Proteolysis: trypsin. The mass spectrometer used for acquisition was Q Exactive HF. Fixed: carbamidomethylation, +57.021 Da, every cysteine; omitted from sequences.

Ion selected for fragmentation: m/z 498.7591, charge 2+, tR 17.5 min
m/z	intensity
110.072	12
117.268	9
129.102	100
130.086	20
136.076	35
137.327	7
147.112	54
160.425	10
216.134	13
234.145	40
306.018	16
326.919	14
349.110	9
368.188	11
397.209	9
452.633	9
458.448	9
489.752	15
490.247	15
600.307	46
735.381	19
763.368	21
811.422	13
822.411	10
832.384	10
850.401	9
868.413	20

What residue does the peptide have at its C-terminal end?
Lysine, K.

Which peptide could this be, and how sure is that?
- KREGEYSK (prob. 0.98)

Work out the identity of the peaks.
{"129.102": "y1-H2O", "130.086": "y1-NH3", "136.076": "imm Y", "147.112": "y1", "216.134": "y2-H2O", "234.145": "y2", "397.209": "y3", "489.752": "p-H2O 2+", "490.247": "p-NH3 2+", "600.307": "b5", "735.381": "a6", "763.368": "b6", "822.411": "a7", "832.384": "b7-H2O", "850.401": "b7", "868.413": "y7"}

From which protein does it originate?
Large ribosomal subunit protein uL14m (MRPL14, Q6P1L8), residues 129 to 136.